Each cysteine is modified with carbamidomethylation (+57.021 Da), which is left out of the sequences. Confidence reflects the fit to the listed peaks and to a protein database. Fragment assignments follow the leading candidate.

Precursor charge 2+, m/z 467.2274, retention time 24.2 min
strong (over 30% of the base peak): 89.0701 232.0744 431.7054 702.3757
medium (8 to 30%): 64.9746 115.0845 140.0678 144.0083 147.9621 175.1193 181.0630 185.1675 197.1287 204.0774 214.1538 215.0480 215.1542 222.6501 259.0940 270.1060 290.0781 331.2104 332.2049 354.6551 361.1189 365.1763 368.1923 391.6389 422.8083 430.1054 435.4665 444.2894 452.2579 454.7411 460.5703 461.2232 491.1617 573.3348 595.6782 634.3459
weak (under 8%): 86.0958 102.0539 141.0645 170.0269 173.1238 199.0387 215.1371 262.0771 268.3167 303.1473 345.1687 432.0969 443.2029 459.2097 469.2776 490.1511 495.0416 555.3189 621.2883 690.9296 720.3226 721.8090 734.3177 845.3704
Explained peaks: {"y1+": 175.1193, "y3+": 331.2104, "y4+": 444.2894, "y4++": 222.6501, "y5+": 573.3348, "y6+": 702.3757, "y7++": 431.7054, "b2+": 232.0744, "b3+": 361.1189, "b4+": 490.1511, "y5-H2O+": 555.3189, "y7-NH3+": 845.3704, "a2+": 204.0774, "immonium L/I": 86.0958, "immonium E": 102.0539}
Peptide candidates: {"ACEELGVR": 0.99}
Theoretical neutral mass: 932.4386 Da; Precursor error: +1.8 ppm; Share of listed intensity explained: 39%; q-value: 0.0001; Protein: Propionyl-CoA carboxylase, biotin carboxylase and biotin-carboxyl carrier subunit (pccA, I3R7G3); Protein's organism: Haloferax mediterranei

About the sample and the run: The analysed material came from Haloferax mediterranei ATCC 33500. The sample: strain: R-4 (ATCC 33500); material: membrane fraction (detergent micelles); genotype: wild type; treatment: anaerobic with 50 mM nitrate (denitrifying); time: 6 days anaerobic incubation; medium: 20% salt water with 0.5% yeast extract; extract: Triton X-100 solubilised membrane proteins; method: reversed-phase peptide LC, positive ESI QTOF, Auto MS/MS. Digested with trypsin. The method of fragmentation was CID.